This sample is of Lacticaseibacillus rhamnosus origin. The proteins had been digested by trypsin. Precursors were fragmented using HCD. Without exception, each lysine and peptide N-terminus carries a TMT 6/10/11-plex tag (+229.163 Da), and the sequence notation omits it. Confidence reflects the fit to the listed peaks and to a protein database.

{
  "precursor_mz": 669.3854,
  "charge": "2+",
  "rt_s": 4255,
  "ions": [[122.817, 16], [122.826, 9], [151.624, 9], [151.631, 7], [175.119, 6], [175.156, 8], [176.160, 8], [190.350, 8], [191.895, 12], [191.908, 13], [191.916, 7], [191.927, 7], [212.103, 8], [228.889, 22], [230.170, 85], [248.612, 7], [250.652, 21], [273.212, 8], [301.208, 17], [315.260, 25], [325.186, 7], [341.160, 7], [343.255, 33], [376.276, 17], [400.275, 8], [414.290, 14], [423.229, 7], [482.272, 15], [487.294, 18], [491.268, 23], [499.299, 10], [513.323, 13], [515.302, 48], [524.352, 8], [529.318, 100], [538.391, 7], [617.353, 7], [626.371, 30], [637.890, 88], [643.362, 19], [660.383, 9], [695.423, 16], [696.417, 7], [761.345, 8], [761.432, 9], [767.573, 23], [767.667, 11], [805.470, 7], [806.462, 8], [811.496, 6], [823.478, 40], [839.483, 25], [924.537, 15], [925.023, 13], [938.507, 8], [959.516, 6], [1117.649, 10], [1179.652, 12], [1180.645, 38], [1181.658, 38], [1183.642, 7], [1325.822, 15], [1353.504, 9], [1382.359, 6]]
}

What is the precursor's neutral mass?
The calculation (m/z − 1.00728) × 2 returns 1336.756 Da.

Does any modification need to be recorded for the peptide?
No, nothing to report.

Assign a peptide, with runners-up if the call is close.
{"AVDQPVPNLR": "90%"}

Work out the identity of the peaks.
175.12 y(1) | 499.30 y(4) | 695.42 y(6) | 823.48 y(7) | 938.51 y(8) | 301.21 b(1) | 400.28 b(2) | 515.30 b(3) | 643.36 b(4) | 839.48 b(6) | 482.27 y(4)-NH3 | 273.21 a(1) | 660.38 parent-H2O²⁺ | 325.19 int QPV | 230.17 cleaved tag

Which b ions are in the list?
b1, b2, b3, b4 and b6.

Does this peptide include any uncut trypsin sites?
None were missed.

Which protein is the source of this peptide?
Homoserine kinase (thrB, A0AB74ICM6), residues 65 to 74.